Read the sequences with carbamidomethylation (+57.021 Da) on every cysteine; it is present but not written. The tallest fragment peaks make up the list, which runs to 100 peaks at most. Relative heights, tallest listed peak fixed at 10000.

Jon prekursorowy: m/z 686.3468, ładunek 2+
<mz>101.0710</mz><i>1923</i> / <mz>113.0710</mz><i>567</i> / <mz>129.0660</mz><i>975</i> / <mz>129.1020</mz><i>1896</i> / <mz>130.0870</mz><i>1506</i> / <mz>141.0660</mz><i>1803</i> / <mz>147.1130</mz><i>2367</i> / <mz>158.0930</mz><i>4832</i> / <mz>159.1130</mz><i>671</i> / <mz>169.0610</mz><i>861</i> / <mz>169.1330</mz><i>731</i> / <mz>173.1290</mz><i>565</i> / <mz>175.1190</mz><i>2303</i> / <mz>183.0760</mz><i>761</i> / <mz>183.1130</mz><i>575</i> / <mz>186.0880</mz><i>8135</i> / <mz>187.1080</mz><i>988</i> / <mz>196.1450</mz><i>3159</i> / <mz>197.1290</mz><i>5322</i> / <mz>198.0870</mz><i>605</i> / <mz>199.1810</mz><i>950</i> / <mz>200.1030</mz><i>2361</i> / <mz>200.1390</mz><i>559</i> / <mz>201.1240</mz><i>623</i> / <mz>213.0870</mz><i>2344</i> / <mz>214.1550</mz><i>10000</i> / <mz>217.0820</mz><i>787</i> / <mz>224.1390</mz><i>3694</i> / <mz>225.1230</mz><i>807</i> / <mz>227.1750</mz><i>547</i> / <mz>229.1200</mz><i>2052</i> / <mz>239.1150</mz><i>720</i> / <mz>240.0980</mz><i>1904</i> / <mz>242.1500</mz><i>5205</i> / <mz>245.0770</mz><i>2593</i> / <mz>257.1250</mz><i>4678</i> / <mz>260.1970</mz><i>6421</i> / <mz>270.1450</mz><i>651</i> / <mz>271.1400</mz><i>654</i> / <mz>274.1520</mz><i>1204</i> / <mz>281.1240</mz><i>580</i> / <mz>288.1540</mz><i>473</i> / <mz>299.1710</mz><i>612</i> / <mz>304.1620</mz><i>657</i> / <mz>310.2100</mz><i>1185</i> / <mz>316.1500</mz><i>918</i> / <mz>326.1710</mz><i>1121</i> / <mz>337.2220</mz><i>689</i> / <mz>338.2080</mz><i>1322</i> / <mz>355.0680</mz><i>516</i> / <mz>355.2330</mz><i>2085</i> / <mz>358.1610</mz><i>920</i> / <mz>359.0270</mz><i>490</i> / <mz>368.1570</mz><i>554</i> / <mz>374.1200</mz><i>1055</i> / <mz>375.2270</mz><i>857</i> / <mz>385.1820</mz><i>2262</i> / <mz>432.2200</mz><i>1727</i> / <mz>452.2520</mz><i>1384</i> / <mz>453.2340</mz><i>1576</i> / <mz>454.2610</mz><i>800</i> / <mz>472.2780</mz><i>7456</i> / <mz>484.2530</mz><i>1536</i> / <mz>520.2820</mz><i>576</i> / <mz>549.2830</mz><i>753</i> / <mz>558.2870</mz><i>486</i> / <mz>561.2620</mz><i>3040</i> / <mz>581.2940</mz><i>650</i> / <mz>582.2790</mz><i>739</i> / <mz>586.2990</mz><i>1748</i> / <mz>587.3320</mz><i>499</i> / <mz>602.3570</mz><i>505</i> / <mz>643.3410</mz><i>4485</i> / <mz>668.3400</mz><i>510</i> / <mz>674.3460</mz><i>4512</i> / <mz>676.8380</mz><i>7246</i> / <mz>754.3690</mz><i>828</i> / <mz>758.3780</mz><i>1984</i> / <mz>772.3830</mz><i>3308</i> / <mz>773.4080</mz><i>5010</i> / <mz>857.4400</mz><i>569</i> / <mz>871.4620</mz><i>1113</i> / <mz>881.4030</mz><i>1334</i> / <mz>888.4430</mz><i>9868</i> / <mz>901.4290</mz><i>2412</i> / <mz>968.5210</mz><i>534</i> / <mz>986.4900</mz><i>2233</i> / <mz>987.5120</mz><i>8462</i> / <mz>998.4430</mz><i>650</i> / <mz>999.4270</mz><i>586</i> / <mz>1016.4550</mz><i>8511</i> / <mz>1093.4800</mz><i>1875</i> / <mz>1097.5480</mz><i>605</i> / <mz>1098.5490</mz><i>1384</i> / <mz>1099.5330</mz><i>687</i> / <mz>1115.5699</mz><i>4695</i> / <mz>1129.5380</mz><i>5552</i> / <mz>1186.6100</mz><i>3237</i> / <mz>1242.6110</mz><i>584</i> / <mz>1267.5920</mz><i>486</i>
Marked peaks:
  175.1190 y1
  304.1620 y2
  432.2200 y3
  561.2620 y4
  674.3460 y5
  773.4080 y6
  888.4430 y7
  987.5120 y8
  1115.5699 y9
  558.2870 y9^2
  1186.6100 y10
  186.0880 b2
  257.1250 b3
  385.1820 b4
  484.2530 b5
  1097.5480 y9-H2O
  1098.5490 y9-NH3
  549.2830 y9-H2O^2
  169.0610 b2-NH3
  239.1150 b3-H2O
  240.0980 b3-NH3
  368.1570 b4-NH3
  158.0930 a2
  271.1400 int AAQ
  299.1710 int AQV
  101.0710 Imm-Q
Possible peptides:
1) NAAQVDVLEQER	very strong, 99%
PTMs: none | Monoisotopic mass: 1370.6790 Da | Precursor mass error: +0.0 ppm | Share of listed intensity explained: 36% | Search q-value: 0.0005 | Protein match: ABC-type transport auxiliary lipoprotein component domain-containing protein (BTH_I1267, Q2SZ35) | Location: 85-96 | Protein's organism: Burkholderia thailandensis | Observed mass: 1370.679 Da | Residues whose order the peaks leave open: N1-A2
Likely also present: QLIDEEGNPDLK/2 at m/z 685.84, with y1 147.1130, b2 242.1500, y2 260.1970, b3 355.2330, y3 375.2270, y4 472.2780, y6 643.3410, y7 772.3830, y8 901.4290, y9 1016.4550, y10 1129.5380

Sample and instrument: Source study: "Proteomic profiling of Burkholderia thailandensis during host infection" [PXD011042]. Organisms in this study: Homo sapiens and Burkholderia thailandensis. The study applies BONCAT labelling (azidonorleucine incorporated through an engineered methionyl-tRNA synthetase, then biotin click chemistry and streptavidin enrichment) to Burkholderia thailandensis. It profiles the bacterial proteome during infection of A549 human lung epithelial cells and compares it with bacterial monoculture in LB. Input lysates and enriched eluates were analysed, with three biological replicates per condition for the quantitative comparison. Click reaction with biotin-alkyne and streptavidin enrichment; short SDS-PAGE lane cut into 10 bands, in-gel trypsin digestion; nanoLC C18 coupled to Q Exactive, data-dependent top-15, label-free spectral counting. The sample: extract: total lysate (input); fraction: gel band 9. The digestion used trypsin. The peptides were measured on Q Exactive.